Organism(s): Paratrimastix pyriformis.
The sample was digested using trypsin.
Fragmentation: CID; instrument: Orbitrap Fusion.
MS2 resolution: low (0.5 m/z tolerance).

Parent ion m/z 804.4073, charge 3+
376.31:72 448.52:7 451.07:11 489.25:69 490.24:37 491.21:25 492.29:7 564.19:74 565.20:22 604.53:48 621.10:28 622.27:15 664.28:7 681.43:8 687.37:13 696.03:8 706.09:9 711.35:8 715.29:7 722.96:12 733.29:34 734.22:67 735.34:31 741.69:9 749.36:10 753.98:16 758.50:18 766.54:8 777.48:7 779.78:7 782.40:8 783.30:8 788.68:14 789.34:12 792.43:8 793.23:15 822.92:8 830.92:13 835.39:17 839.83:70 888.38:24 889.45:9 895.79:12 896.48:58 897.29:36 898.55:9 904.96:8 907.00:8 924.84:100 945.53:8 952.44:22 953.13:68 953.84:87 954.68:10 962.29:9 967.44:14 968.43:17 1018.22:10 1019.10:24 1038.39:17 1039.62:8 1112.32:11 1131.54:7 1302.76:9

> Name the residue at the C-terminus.
That is lysine (K).

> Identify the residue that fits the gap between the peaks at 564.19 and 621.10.
The gap amounts to 56.91; the matching residue is glycine (G) at residue mass 57.02.

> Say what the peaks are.
376.31 = y1+, 489.25 = y2+, 604.53 = y3+, 733.29 = y4+, 896.48 = y5+, 967.44 = y6+, 696.03 = y11++, 788.68 = y13++, 924.84 = y16++, 451.07 = b3+, 564.19 = b4+, 621.10 = b5+, 734.22 = b6+, 835.39 = b7+, 722.96 = b14++, 758.50 = b15++, 962.29 = b18++, 715.29 = y4-H2O+, 779.78 = y13-H2O++, 888.38 = b8-H2O+, 749.36 = b15-H2O++, 953.13 = b18-H2O++, 839.83 = b16++ or y14++, 1038.39 = y7+ or y18++, 565.20 = b4+ M+1, 622.27 = b5+ M+1, 735.34 = b6+ M+1, 889.45 = b8-H2O+ M+1, 897.29 = y5+ M+1

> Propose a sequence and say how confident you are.
[+42.0106]-M[+15.9949]M[+15.9949]NLGITADPAALAAYEDLK[+229.1629] (99%)